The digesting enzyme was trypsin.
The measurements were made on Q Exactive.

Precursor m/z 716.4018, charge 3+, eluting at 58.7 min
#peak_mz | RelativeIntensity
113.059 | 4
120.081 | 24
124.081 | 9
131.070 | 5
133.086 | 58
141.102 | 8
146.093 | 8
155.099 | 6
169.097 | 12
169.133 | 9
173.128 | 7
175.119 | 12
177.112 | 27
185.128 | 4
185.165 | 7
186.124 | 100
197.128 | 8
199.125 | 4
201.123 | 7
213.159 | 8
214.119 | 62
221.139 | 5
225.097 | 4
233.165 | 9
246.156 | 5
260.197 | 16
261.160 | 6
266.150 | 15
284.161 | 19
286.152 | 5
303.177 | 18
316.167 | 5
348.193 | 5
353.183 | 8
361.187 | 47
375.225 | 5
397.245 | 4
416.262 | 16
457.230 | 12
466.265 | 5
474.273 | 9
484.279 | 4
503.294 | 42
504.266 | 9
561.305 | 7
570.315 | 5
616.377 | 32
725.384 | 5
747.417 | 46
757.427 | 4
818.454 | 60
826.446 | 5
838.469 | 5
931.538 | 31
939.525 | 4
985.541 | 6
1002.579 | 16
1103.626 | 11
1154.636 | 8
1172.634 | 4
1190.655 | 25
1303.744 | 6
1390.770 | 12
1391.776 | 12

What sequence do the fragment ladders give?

Neutral precursor mass: 2146.184 Da, from m/z 716.4018 at charge 3+.

y series | from C-terminus | start H2O + H+ (19.018):
y1 175.119: +156.101 = R
y2 246.156: +71.037 = A
y3 303.177: +57.021 = G
y4 416.262: +113.085 = L/I
y5 503.294: +87.032 = S
y6 616.377: +113.083 = L/I
y7 747.417: +131.040 = M
y8 818.454: +71.037 = A
y9 931.538: +113.084 = L/I
y10 1002.579: +71.041 = A
y11 1103.626: +101.047 = T
y12 1190.655: +87.029 = S
y13 1303.744: +113.089 = L/I
y14 1390.770: +87.026 = S
MH+ minus the last y ion: 756.42 = unidentified residues

b series, read from the N-terminus, starting from a proton (1.007):
b2 214.119: +213.112 = a gap (could be G + R, or N + V, in either order)
b3 361.187: +147.068 = F
b4 474.273: +113.086 = L/I
b5 561.305: +87.032 = S
b7 757.427: +196.122 = a gap (could be P + V, in either order)

Reading, N- to C-terminus: [213.112 Da]FLS[196.122 Da]SLSTALAMLSLGAR (unresolved stretches are given as masses). Any L could be I.

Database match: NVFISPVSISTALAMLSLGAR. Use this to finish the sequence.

The gap of 213.112 is NV, calculated 213.111.
The gap of 196.122 is PV, calculated 196.121.
Peptide mass: 2146.182 Da (calculated).

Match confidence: almost certain
Peak labels: a2 = 186.124 | b2 = 214.119 | y8 = 818.454 | b3 = 361.187 | y7 = 747.417 | y5 = 503.294 | y6 = 616.377 | y9 = 931.538 | y12 = 1190.655 | F immonium = 120.081 | int SPV = 284.161 | y3 = 303.177 | y10 = 1002.579 | y4 = 416.262 | int SPV-H2O = 266.150 | y1 = 175.119 | y14 iso1 = 1391.776 | y14 = 1390.770 | y11 = 1103.626 | b4 = 474.273 | int PV-CO = 169.133 | int FI-CO = 233.165 | int PV = 197.128 | b5 = 561.305 | int IS-CO = 173.128 | int IS = 201.123 | y13 = 1303.744 | y10-NH3 = 985.541 | int FI = 261.160 | int FIS = 348.193 | b8-H2O = 826.446 | y3-NH3 = 286.152 | y2 = 246.156 | int LAM = 316.167 | int ISPV = 397.245 | b9-H2O = 939.525 | int PVSIS = 484.279 | int AL = 185.128 | b7 = 757.427